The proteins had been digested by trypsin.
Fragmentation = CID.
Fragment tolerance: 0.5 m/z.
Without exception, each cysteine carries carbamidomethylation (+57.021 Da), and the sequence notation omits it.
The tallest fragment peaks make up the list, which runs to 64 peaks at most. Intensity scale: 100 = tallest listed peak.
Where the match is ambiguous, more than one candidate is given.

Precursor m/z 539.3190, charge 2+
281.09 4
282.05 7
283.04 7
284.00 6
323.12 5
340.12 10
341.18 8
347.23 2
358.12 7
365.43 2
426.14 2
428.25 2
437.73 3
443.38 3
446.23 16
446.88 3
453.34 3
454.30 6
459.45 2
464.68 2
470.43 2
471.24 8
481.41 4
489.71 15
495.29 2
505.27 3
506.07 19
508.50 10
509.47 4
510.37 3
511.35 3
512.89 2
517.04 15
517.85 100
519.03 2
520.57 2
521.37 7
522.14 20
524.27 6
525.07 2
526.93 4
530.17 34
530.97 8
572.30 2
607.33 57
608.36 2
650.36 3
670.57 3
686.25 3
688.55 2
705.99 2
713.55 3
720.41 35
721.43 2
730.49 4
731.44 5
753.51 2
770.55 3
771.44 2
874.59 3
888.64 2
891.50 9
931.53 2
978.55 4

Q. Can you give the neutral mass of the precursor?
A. In daltons, 1076.623, from (m/z − 1.00728) × 2.

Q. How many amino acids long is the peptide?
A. It has 9 residues.

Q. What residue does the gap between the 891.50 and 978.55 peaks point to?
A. The interval measures 87.05 and matches serine (S), residue mass 87.03.

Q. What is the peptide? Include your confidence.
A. VSK[Carbamyl]LPYSIK
Confidence: 90%
Alternative assignments: none

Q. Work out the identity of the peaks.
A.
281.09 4 ?
282.05 7 ?
283.04 7 ?
284.00 6 ?
323.12 5 ?
340.12 10 b3-18
341.18 8 ?
347.23 2 y3
358.12 7 b3
365.43 2 ?
426.14 2 ?
428.25 2 ?
437.73 3 ?
443.38 3 ?
446.23 16 y7^2
446.88 3 ?
453.34 3 b4-18
454.30 6 b4-17
459.45 2 ?
464.68 2 ?
470.43 2 ?
471.24 8 b4
481.41 4 ?
489.71 15 y8^2
495.29 2 ?
505.27 3 ?
506.07 19 ?
508.50 10 ?
509.47 4 ?
510.37 3 ?
511.35 3 ?
512.89 2 ?
517.04 15 ?
517.85 100 ?
519.03 2 ?
520.57 2 ?
521.37 7 ?
522.14 20 ?
524.27 6 ?
525.07 2 ?
526.93 4 ?
530.17 34 precursor-18^2
530.97 8 ?
572.30 2 ?
607.33 57 y5
608.36 2 y5 M+1
650.36 3 ?
670.57 3 ?
686.25 3 ?
688.55 2 ?
705.99 2 ?
713.55 3 ?
720.41 35 y6
721.43 2 y6 M+1
730.49 4 ?
731.44 5 b6
753.51 2 ?
770.55 3 ?
771.44 2 ?
874.59 3 ?
888.64 2 ?
891.50 9 y7
931.53 2 b8
978.55 4 y8

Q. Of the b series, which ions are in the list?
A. b3, b4, b6 and b8.

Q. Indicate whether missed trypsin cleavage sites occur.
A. Missed cleavages: none.

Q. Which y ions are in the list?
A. y3, y5, y6, y7 and y8.

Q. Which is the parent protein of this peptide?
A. Aconitate hydratase A (citB, P09339), residues 42 to 50.